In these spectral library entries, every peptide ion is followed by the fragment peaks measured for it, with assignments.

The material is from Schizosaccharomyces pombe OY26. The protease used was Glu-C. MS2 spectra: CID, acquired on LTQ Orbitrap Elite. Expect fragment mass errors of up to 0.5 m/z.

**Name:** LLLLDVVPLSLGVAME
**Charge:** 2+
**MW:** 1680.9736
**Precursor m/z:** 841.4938
350.40 (21)
425.43 (11)
442.58 (11)
506.21 (25) = y5
538.39 (15)
540.20 (24)
541.22 (12)
554.49 (24)
568.51 (14)
609.52 (12)
617.97 (22)
619.43 (16)
620.31 (18)
621.50 (12)
623.23 (11)
625.61 (12)
638.60 (26)
649.45 (22) = b6-H2O
650.52 (28)
653.35 (138)
654.51 (69)
666.81 (20)
667.50 (147) = b6
668.71 (66)
694.76 (19)
700.51 (13)
702.78 (143)
706.57 (63)
707.40 (44)
721.48 (28)
722.74 (21)
738.48 (33) = a7
745.76 (12)
748.59 (21) = b7-H2O
749.49 (25) = b7-NH3
765.62 (24)
766.54 (588) = b7
767.58 (351) = b7 isotope
768.49 (54)
769.34 (32)
776.00 (12)
779.61 (14)
790.24 (11)
797.26 (12)
805.53 (23)
806.60 (36)
809.65 (18)
868.99 (23)
898.67 (21)
916.52 (1000) = y9
917.54 (703) = y9 isotope
918.26 (20)
918.95 (10)
965.02 (12)
976.61 (62) = b9
977.64 (45) = b9 isotope
982.49 (19)
1015.61 (139) = y10
1016.61 (86) = y10 isotope
1032.27 (14)
1046.08 (11)
1063.72 (26) = b10
1064.86 (11) = b10 isotope
1114.89 (20)
1158.89 (13)
1176.90 (48) = b11
1178.05 (52)
1229.68 (34) = y12
1230.82 (24) = y12 isotope
1235.00 (24)
1332.36 (12)
1332.99 (31) = b13
1333.94 (76)
1344.09 (14)
1403.91 (39) = b14
1404.96 (60)
//
Confidence: firm

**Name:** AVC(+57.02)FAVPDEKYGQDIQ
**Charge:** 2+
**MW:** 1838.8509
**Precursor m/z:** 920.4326
284.33 (12)
286.21 (11)
288.23 (11)
308.19 (14)
334.18 (15)
379.09 (74)
384.27 (35)
387.36 (29)
389.23 (12)
398.30 (11)
401.27 (10)
416.16 (18)
433.36 (34)
443.32 (11)
450.16 (49) = a4
455.50 (14)
458.41 (40)
472.29 (17)
478.17 (35) = b4
488.41 (15)
504.41 (21)
505.49 (13)
506.33 (11)
509.32 (10)
511.39 (20)
520.26 (12)
521.40 (37) = a5
526.27 (23)
529.37 (30)
532.31 (29) = b5-NH3
549.25 (173) = b5
557.16 (14)
559.37 (11)
577.44 (26)
603.40 (54)
620.36 (53) = a6
622.41 (12)
630.30 (16)
640.53 (10)
648.35 (186) = b6
649.36 (13) = b6 isotope
658.43 (23)
705.48 (13)
706.55 (15)
723.36 (22) = y6
737.54 (13)
745.45 (15)
753.72 (11)
755.37 (14)
771.41 (11)
773.44 (60)
782.10 (22)
790.80 (19)
791.45 (107)
793.02 (12)
797.89 (21)
833.32 (20)
838.81 (19)
847.47 (66)
851.72 (40) = y7
884.39 (18)
890.35 (13)
891.30 (11)
933.61 (79)
972.17 (10)
980.64 (32) = y8
989.60 (30) = b9
1018.51 (17)
1046.50 (177)
1047.40 (13)
1095.53 (27) = y9
1117.48 (16)
1145.62 (18)
1174.56 (48) = y10-H2O
1175.66 (19)
1192.61 (1000) = y10
1193.82 (57)
1280.67 (23) = b11
1291.70 (96) = y11
1292.66 (14) = y11 isotope
1337.98 (12)
1362.73 (41) = y12
1465.88 (41) = b13
1510.05 (14)
1580.88 (29) = b14
1693.92 (34) = b15
1695.11 (16) = b15 isotope
//
Confidence: firm

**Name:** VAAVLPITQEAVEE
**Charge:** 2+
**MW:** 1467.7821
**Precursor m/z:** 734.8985
241.07 (31)
242.19 (54) = b3
259.15 (113) = y2-H2O
277.19 (55) = y2
341.44 (38)
355.16 (146)
414.62 (31)
426.38 (43) = a5
454.45 (284) = b5
512.31 (30)
538.65 (30)
551.50 (31) = b6
555.77 (41)
576.20 (31)
583.26 (32)
586.85 (32)
596.96 (76)
604.37 (45)
605.39 (56)
610.05 (30)
621.56 (62)
627.84 (33)
636.54 (32) = a7
638.60 (45)
640.44 (30)
641.75 (35)
645.28 (54)
646.62 (35)
648.34 (29)
661.67 (137)
663.38 (62)
664.48 (91) = b7
669.43 (50)
678.41 (47)
683.88 (52)
698.30 (34)
701.44 (29)
704.55 (104) = y6
706.68 (44)
745.39 (52)
757.81 (88)
765.59 (61) = b8
774.61 (83)
803.14 (34)
803.93 (44)
805.43 (168) = y7
814.87 (118)
815.49 (139)
817.86 (34)
823.66 (49)
833.05 (66)
834.53 (30)
840.58 (30)
841.24 (91)
842.10 (110)
848.37 (34)
852.80 (45)
857.52 (44)
858.47 (61)
863.53 (39)
864.81 (107)
865.66 (77)
868.63 (144)
869.67 (62)
873.67 (58)
879.17 (86)
887.53 (38)
893.57 (92) = b9
894.74 (30) = b9 isotope
897.94 (36)
899.06 (43)
903.56 (47)
909.72 (86)
914.93 (107)
915.58 (53)
916.72 (40)
917.49 (151)
918.45 (68)
921.16 (31)
921.89 (37)
928.66 (30)
948.72 (79)
961.60 (44)
971.26 (163)
972.00 (195)
979.49 (122)
980.55 (40)
997.84 (36)
1013.95 (45)
1015.50 (1000) = y9
1016.63 (48) = y9 isotope
1022.60 (63) = b10
1034.81 (40)
1076.54 (32)
1078.58 (40)
1093.68 (109) = b11
1128.83 (258)
1192.73 (646) = b12
1193.63 (59) = b12 isotope
1321.86 (77) = b13
//
Confidence: firm